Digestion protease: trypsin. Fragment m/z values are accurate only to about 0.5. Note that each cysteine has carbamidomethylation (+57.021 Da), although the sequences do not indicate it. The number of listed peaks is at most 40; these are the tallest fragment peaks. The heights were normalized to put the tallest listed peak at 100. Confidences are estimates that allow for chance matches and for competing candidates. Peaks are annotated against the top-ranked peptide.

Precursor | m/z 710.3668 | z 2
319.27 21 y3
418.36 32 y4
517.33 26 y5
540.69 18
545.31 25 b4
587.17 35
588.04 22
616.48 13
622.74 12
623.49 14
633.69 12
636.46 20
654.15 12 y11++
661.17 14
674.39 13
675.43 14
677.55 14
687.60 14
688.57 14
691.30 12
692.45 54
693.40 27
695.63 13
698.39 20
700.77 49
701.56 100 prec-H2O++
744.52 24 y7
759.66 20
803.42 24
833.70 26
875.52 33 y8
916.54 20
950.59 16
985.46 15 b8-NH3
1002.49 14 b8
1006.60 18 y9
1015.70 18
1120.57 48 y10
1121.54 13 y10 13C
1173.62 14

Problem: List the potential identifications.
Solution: LWNMMNLVVSGR [very strong]

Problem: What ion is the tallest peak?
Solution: The identity of the m/z 701.56 peak is prec-H2O++: the whole peptide after loss of water.